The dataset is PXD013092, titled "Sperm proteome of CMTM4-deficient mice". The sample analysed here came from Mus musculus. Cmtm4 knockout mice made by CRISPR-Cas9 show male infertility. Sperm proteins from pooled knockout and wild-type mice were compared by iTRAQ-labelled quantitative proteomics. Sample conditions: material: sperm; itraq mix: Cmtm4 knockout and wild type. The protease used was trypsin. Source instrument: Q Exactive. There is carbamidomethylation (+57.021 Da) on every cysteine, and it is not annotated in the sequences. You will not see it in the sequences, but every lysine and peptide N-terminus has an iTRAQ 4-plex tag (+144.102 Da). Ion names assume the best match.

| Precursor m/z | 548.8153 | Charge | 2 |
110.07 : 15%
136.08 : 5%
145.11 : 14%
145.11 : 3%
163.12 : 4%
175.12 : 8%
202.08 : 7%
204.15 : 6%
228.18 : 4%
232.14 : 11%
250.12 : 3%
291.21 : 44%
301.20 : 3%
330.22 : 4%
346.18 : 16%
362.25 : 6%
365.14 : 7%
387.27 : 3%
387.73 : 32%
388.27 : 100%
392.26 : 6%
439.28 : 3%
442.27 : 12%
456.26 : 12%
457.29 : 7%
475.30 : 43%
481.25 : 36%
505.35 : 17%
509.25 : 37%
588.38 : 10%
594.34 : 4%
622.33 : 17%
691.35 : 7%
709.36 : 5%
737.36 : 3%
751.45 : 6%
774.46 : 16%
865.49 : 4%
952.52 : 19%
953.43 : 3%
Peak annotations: 291.21 y1 +K; 388.27 y2 +P; 588.38 y4 +VT; 751.45 y5 +Y; 865.49 y6 +N; 232.14 b1 +S; 346.18 b2 +N; 509.25 b3 +Y; 709.36 b5 +VT; 691.35 b5-H2O; 204.15 a1; 481.25 a3; 136.08 imm. Y; 145.11 intact tag
Proposed peptide: SNYVTPK (0.99)
Modified residues: only the fixed ones
Share of listed intensity explained: 53%
Bond coverage: 5 of 6
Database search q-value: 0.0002
From protein: Dynein, axonemal, heavy chain 10 (Dnah10, D3YYQ8)
Taxon: Mus musculus
Residues the ladder does not order: V4-T5